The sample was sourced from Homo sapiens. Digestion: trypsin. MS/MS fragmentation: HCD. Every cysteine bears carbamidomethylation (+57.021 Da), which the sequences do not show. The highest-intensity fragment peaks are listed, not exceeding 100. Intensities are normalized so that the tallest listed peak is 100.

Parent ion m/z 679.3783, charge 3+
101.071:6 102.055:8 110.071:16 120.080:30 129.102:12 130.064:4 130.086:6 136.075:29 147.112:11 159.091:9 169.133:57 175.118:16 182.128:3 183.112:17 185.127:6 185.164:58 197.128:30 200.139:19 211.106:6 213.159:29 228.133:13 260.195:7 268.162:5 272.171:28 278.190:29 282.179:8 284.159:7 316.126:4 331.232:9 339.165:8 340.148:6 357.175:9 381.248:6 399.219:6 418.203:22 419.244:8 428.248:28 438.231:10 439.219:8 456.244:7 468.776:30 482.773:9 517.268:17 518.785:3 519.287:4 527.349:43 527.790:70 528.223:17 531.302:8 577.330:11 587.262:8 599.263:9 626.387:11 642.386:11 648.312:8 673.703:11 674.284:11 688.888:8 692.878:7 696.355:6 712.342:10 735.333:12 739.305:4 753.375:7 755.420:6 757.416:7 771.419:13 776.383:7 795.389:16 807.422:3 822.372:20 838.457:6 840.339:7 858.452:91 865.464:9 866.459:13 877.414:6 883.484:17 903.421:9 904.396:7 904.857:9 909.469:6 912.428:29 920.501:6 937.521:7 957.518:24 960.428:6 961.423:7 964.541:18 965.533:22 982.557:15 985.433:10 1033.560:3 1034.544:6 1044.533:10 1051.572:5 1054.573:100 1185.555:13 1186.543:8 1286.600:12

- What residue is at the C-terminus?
  K, lysine.

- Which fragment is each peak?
  1054.573 (y10), 858.452 (y8), 527.790 (y10++), 185.164 (internal-LV-CO), 169.133 (internal-VP-CO), 527.349 (y5), 197.128 (internal-VP), 213.159 (internal-LV), 428.248 (a4), 957.518 (y9), 965.533 (b9-NH3), 200.139 (a2), 964.541 (b9-H2O), 883.484 (b8), 528.223 (internal-PVSED), 982.557 (b9), 771.419 (y7), 866.459 (b8-NH3), 228.133 (b2), 129.102 (y1-H2O), 577.330 (y11++), 147.112 (y1), 673.703 (prec-NH3+++), 438.231 (b4-H2O), 331.232 (y3), 357.175 (b3), 482.773 (b9-H2O++), 439.219 (b4-NH3), 339.165 (b3-H2O), 531.302 (b10-H2O++), 102.055 (imm E), 456.244 (b4), 753.375 (b7-NH3), 260.195 (y2), 284.159 (b5-NH3++), 399.219 (internal-EGLV), 185.127 (internal-AI), 211.106 (b2-NH3), 130.086 (y1-NH3), 696.355 (b6-NH3), 101.071 (a1), 381.248 (internal-PVAI), 340.148 (b3-NH3), 268.162 (internal-PVA), 519.287 (y10-H2O++ 13C), 518.785 (y10-H2O++)

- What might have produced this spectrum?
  {"QVEVKEGLVPVSEDPVAIK": "very strong"}

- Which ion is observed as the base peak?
  Peak m/z 1054.573 -> y10: the last 10 residues (PVSEDPVAIK), charge 1+.

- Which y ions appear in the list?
  y1, y2, y3, y5, y7, y8, y9, y10 and y11.

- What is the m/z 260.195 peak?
  m/z 260.195 is y2: the last 2 residues (IK), charge 1+.

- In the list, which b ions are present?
  b2, b3, b4, b8 and b9.